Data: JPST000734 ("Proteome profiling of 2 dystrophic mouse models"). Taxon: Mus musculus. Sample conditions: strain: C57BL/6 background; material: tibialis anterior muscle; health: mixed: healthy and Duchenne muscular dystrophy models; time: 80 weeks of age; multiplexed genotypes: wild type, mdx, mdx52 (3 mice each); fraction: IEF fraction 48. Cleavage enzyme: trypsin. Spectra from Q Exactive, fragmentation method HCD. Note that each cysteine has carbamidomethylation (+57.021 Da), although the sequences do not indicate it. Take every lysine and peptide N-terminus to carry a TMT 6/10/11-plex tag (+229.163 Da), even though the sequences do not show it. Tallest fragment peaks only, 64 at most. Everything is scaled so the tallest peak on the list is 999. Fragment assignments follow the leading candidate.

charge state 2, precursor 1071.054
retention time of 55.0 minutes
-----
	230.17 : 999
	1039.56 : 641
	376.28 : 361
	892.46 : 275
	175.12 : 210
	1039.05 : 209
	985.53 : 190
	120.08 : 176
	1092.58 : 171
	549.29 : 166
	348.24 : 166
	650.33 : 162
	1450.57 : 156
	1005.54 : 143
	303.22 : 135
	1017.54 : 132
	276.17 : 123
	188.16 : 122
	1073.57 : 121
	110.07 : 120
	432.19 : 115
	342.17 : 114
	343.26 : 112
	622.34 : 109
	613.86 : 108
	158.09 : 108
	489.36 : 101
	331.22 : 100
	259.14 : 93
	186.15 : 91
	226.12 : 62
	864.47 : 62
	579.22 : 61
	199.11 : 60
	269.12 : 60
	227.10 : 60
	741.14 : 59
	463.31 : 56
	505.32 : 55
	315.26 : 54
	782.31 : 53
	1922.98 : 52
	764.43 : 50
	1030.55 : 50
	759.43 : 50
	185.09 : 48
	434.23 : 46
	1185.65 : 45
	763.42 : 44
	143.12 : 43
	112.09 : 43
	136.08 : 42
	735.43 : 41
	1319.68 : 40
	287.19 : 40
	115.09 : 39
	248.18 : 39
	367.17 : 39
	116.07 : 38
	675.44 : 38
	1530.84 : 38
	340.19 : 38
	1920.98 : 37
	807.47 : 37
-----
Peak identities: 175.12 = y1, 276.17 = y2, 331.22 = b1, 549.29 = b2, 650.33 = b3, 763.42 = b4, 892.46 = b5, 1005.54 = b6, 1092.58 = b7, 1530.84 = b11, 158.09 = y1-NH3, 259.14 = y2-NH3, 759.43 = y7-CH4SO, 985.53 = y9-CH4SO, 1185.65 = y11-CH4SO, 303.22 = a1, 622.34 = a3, 735.43 = a4, 864.47 = a5, 1039.05 = precursor-CH4SO++, 340.19 = int. PEL, 112.09 = imm(R-NH3), 230.17 = intact tag
Potential peptides:
* TW[Dioxidation]TLELSPELVSM[Oxidation]TTR - likely, 80%
* TW[Dioxidation]TLELSP[Oxidation]ELVSMTTR - unlikely, 5%
The site of the modification is ambiguous.
Source protein: MKIAA0225 protein (Nup205, Q6ZQG1) | Position in protein: 216-231 | Taxon: Mus musculus